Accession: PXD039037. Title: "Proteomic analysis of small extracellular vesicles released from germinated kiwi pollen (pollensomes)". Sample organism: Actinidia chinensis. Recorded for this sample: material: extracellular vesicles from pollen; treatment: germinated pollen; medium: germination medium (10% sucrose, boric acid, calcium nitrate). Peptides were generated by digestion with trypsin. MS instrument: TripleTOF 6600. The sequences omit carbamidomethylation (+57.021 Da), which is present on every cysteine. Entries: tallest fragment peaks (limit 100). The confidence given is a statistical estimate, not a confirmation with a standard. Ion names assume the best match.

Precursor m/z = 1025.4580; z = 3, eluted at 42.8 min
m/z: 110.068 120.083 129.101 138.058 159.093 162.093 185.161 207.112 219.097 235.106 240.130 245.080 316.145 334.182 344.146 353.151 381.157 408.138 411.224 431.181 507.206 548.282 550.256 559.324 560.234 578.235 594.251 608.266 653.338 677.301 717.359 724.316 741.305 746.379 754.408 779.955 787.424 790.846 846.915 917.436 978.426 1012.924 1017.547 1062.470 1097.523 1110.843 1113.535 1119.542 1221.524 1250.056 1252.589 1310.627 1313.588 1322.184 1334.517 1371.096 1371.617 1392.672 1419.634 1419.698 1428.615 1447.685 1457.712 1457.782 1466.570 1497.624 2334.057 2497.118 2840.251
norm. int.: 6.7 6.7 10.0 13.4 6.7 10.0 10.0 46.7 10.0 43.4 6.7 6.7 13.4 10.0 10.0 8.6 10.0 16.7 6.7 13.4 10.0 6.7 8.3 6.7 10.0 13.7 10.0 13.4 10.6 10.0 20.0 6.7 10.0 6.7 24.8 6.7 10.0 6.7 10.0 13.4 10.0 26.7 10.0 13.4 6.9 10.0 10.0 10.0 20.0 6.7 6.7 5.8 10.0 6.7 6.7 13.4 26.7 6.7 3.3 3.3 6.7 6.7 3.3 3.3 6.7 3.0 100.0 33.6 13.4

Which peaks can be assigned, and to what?
120.08 is immonium F, 129.10 is y1-H2O, 159.09 is immonium W, 207.11 is a2, 235.11 is b2, 334.18 is b3, 344.15 is internal VDE, 408.14 is internal DEY, 411.22 is y3, 507.21 is internal VDEY, 548.28 is y4, 560.23 is b5-H2O, 578.24 is b5, 741.31 is b6, 790.85 is y12^2, 978.43 is y7, 1012.92 is y16^2, 1062.47 is y17^2, 1119.54 is b10-H2O, 1221.52 is y9, 1313.59 is y21^2, 1371.10 is y22^2, 1466.57 is y11-NH3, 2334.06 is y19, 2497.12 is y20, 2840.25 is y23

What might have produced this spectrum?
SFVDEYPIVSIEDPFDQDDWEHYTK (very strong)